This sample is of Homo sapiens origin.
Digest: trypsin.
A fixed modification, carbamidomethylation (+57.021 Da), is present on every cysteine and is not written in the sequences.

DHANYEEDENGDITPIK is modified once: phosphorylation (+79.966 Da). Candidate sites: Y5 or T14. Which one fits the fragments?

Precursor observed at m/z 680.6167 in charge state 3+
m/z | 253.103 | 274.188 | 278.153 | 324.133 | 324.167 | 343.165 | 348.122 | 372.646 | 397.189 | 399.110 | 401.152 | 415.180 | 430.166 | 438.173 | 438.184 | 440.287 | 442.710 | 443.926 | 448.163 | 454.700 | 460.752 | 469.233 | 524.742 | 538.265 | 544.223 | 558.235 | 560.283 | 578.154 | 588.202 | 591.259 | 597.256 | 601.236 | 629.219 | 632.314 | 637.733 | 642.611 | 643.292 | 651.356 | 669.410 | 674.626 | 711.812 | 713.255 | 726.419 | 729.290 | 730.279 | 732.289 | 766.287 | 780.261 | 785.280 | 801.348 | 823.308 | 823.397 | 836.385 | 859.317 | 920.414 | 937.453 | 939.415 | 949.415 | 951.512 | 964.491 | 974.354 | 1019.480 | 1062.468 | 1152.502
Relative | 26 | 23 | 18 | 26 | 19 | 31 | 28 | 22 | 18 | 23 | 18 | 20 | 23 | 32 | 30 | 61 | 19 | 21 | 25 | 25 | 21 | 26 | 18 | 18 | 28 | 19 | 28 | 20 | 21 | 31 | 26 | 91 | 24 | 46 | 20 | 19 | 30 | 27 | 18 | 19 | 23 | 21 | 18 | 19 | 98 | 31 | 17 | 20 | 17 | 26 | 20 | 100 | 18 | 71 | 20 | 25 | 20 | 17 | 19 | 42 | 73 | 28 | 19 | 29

When tested against b5 at 601.236, b6 at 730.279 and y7 at 823.397, the placement at T14 holds and the placement at Y5 does not. Modified at T14: DHANYEEDENGDIT(ph)PIK.

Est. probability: 0.99
Peak annotations: 324.133 (b3), 430.166 (b7++), 438.173 (b4), 440.287 (y4-H3PO4), 524.742 (y9-H2O++), 538.265 (y4), 591.259 (y10++), 601.236 (b5), 629.219 (b11-NH3++), 637.733 (b11++), 651.356 (y5), 713.255 (b6-NH3), 730.279 (b6), 823.397 (y7), 859.317 (b7), 920.414 (y8-NH3), 937.453 (y8), 974.354 (b8)